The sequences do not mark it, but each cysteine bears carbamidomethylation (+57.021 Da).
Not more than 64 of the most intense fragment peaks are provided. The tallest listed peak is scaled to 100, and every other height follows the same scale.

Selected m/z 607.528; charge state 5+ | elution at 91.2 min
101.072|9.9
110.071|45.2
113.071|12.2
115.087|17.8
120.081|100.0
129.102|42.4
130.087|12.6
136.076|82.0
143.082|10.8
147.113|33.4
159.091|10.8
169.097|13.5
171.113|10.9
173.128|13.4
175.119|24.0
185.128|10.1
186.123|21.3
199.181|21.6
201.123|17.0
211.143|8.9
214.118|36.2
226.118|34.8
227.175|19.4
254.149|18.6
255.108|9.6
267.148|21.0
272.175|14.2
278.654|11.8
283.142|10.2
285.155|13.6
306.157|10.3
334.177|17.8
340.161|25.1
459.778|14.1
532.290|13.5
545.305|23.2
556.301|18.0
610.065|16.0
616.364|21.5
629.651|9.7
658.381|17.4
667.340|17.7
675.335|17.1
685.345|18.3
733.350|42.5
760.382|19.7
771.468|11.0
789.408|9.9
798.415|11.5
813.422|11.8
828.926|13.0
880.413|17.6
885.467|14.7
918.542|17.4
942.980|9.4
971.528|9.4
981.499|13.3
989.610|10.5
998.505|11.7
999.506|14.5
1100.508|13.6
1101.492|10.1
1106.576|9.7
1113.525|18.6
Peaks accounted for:
- y1+ +R, 175.119
- y2+ +M, 306.157
- y4+ +HL, 556.301
- y4++, 278.654
- y5+ +E, 685.345
- y6+ +L, 798.415
- y8+ +EA, 998.505
- y9+ +D, 1113.525
- y11++ +HV, 675.335
- y13++ +GL, 760.382
- y14++ +H, 828.926
- y15++ +L, 885.467
- y16++ +D, 942.980
- y17++ +L, 999.506
- b2+ +VN, 214.118
- b3+ +A, 285.155
- y5-H2O+, 667.340
- y5-H2O++, 334.177
- y8-NH3+, 981.499
- b3-H2O+, 267.148
- a2+, 186.123
- internal PQN, 340.161
- Q immonium, 101.072
- H immonium, 110.071
Sequence: VNASLLPQNVLDLHGLHVDEALEHLMR (prob. 99%)
Calculated monoisotopic mass: 3032.5866 Da
Species: Homo sapiens
Measured neutral mass: 3032.604 Da

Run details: The sample derives from Homo sapiens. Sample conditions: strain: VCaP; material: prostate cancer cell line. Proteins were cut into peptides with trypsin. The fragmentation method was HCD, and the measurements were made on Q Exactive Plus.